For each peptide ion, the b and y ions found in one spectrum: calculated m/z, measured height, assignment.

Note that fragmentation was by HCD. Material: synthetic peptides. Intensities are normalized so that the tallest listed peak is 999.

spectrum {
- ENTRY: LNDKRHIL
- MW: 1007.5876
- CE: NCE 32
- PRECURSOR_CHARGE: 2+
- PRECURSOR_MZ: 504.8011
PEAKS
895.51 [370] (y7);
781.47 [320] (y6);
764.42 [290] (b6);
666.44 [320] (y5);
627.36 [80] (b5);
538.35 [140] (y4);
448.26 [999] (y7++);
439.25 [579] (b7++);
391.24 [120] (y6++);
382.71 [310] (b6++);
343.16 [100] (b3);
333.72 [170] (y5++);
245.19 [120] (y2);
228.13 [120] (b2)
}

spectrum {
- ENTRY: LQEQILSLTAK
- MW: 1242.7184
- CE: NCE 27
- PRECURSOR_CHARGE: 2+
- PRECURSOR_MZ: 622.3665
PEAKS
1130.64 [30] (y10);
1002.58 [999] (y9);
873.54 [220] (y8);
745.48 [210] (y7);
725.42 [30] (b6);
632.40 [340] (y6);
612.34 [70] (b5);
565.82 [110] (y10++);
519.31 [220] (y5);
499.25 [80] (b4);
432.28 [60] (y4);
371.19 [130] (b3);
319.20 [80] (y3);
242.15 [609] (b2);
218.15 [40] (y2);
147.11 [30] (y1)
}

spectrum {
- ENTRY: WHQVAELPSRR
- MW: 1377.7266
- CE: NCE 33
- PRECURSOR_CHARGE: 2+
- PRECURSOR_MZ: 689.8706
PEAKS
1204.62 [160] (b10);
1055.60 [260] (y9);
927.54 [220] (y8);
864.44 [120] (b7);
828.47 [170] (y7);
757.43 [70] (y6);
751.35 [150] (b6);
628.39 [210] (y5);
622.31 [100] (b5);
602.81 [40] (b10++);
596.83 [549] (y10++);
551.27 [110] (b4);
528.30 [200] (y9++);
515.30 [120] (y4);
452.20 [400] (b3);
324.15 [999] (b2);
175.12 [649] (y1)
}

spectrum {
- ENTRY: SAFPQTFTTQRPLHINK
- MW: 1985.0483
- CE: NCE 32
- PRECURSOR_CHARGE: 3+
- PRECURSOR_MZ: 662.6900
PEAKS
1455.81 [100] (y12);
1354.76 [60] (y11);
1207.69 [90] (y10);
1106.64 [60] (y9);
1005.60 [20] (y8);
914.50 [100] (y15++);
880.42 [10] (b8);
877.54 [40] (y7);
840.96 [999] (y14++);
792.44 [280] (y13++);
728.41 [599] (y12++);
721.44 [110] (y6);
677.88 [160] (y11++);
604.35 [100] (y10++);
511.30 [90] (y4);
374.24 [150] (y3);
306.14 [110] (b3);
261.16 [400] (y2);
159.08 [250] (b2);
147.11 [180] (y1);
131.08 [240] (y2++)
}

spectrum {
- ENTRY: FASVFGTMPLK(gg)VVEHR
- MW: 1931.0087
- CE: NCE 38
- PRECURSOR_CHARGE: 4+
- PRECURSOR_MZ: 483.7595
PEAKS
1091.63 [390] (y8);
994.58 [290] (y7);
881.50 [579] (y6);
690.87 [40] (y11++);
639.36 [789] (y5);
611.84 [80] (y9++);
609.30 [20] (b6);
546.32 [999] (y8++);
540.29 [519] (y4);
497.79 [220] (y7++);
441.22 [340] (y3);
405.21 [70] (b4);
364.55 [50] (y8+++);
312.18 [679] (y2);
306.14 [260] (b3);
219.11 [250] (b2);
175.12 [350] (y1);
156.59 [20] (y2++)
}

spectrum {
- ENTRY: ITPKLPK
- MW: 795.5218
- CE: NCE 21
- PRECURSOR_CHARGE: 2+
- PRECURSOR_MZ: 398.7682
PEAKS
683.45 [70] (y6);
582.40 [999] (y5);
357.25 [30] (y3);
342.23 [110] (y6++);
291.70 [340] (y5++);
244.17 [50] (y2);
215.14 [470] (b2)
}

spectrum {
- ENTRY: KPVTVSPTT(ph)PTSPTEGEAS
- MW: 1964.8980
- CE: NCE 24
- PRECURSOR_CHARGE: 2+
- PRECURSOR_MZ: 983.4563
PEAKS
1603.76 [90] (b15);
1474.72 [70] (b14);
1441.57 [140] (y14);
1354.54 [190] (y13);
1276.62 [500] (b12);
1189.59 [140] (b11);
991.49 [150] (b9);
975.43 [500] (y10);
930.93 [759] (b18++);
895.42 [659] (b17++);
830.90 [160] (b16++);
810.47 [160] (b8);
802.38 [230] (b15++);
777.33 [310] (y8);
690.29 [999] (y7);
612.37 [569] (b6);
525.34 [430] (b5);
492.19 [160] (y5);
325.22 [110] (b3)
}

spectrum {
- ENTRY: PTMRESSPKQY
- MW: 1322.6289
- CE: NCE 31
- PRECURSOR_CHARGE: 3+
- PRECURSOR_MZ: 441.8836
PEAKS
1014.50 [90] (b9);
789.36 [729] (b7);
702.32 [120] (b6);
622.32 [30] (y5);
615.29 [50] (b5);
613.80 [599] (y10++);
571.78 [190] (b10++);
563.27 [340] (y9++);
535.29 [160] (y4);
507.76 [310] (b9++);
497.75 [30] (y8++);
486.25 [40] (b4);
443.71 [150] (b8++);
438.23 [70] (y3);
395.18 [370] (b7++);
351.67 [110] (b6++);
330.15 [10] (b3);
310.14 [330] (y2);
308.15 [50] (b5++);
268.15 [50] (y4++);
243.63 [60] (b4++);
199.11 [220] (b2);
182.08 [999] (y1);
104.05 [30] (Imm-M)
}

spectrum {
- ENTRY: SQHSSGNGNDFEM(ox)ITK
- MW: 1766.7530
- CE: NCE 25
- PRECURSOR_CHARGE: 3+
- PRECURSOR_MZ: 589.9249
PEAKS
1131.44 [10] (b11);
1070.48 [50] (y9);
1013.46 [90] (y8);
984.38 [170] (b10);
899.42 [559] (y7);
869.35 [100] (b9);
811.33 [40] (b15++);
784.39 [669] (y6);
776.84 [40] (y14++);
760.81 [10] (b14++);
755.31 [260] (b8);
704.27 [80] (b13++);
698.29 [250] (b7);
637.32 [999] (y5);
630.75 [40] (b12++);
584.24 [829] (b6);
566.23 [90] (b11++);
535.74 [30] (y9++);
527.22 [70] (b5);
508.28 [340] (y4);
507.23 [80] (y8++);
492.69 [460] (b10++);
450.21 [80] (y7++);
440.19 [70] (b4);
435.18 [140] (b9++);
392.70 [210] (y6++);
378.16 [80] (b8++);
361.24 [140] (y3);
353.16 [80] (b3);
349.65 [60] (b7++);
319.16 [30] (y5++);
248.16 [390] (y2);
216.10 [70] (b2);
147.11 [250] (y1)
}